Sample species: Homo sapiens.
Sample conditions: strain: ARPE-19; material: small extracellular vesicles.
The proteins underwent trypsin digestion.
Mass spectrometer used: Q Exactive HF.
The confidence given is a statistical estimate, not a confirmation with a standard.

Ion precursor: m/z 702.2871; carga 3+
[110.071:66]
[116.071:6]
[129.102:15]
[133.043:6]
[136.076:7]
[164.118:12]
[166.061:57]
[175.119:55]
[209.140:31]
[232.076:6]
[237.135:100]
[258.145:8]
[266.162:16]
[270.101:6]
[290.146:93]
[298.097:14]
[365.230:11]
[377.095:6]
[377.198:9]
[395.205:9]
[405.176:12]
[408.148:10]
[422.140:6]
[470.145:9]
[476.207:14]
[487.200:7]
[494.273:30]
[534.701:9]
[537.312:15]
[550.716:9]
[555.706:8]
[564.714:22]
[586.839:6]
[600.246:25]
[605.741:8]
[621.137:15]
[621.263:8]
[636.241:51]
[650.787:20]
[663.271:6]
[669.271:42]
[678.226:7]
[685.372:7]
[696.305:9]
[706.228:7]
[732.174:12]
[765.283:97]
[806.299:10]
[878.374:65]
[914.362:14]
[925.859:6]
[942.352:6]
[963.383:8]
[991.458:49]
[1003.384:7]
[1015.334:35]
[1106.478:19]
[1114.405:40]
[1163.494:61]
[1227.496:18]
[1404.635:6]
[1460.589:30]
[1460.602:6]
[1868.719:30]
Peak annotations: 175.119 [y1], 290.146 [y2], 405.176 [y3], 476.207 [y4], 636.241 [y5], 765.283 [y6], 878.374 [y7], 991.458 [y8], 1106.478 [y9], 1163.494 [y10], 650.787 [y11(2+)], 1460.589 [y12], 806.299 [y13(2+)], 1868.719 [y15], 1003.384 [y16(2+)], 237.135 [b2], 365.230 [b3], 494.273 [b4], 942.352 [b7], 1114.405 [b9], 1227.496 [b10], 925.859 [y15-H2O(2+)], 605.741 [b10-NH3(2+)], 209.140 [a2], 914.362 [a7], 232.076 [internal-C[Carbamidomethyl]A], 258.145 [internal-KE], 266.162 [internal-HK], 270.101 [internal-C[Carbamidomethyl]H-CO], 298.097 [internal-C[Carbamidomethyl]H], 395.205 [internal-HKE], 470.145 [internal-C[Carbamidomethyl]HGD], 110.071 [H immonium], 133.043 [C(cam) immonium]
Sequence: VHKEC[Trioxidation]C[Carbamidomethyl]HGDLLEC[Carbamidomethyl]ADDR, fairly high
Modifications: trioxidation on C5, carbamidomethylation on C6 and carbamidomethylation on C13
Chemical formula: C81H129N27O33S3
Calculated mass: 2103.8408 Da
Intensity explained: 72%
Protein: Albumin (ALB, P02769)
Neutral mass: 2103.839 Da
Order not shown by the fragments: none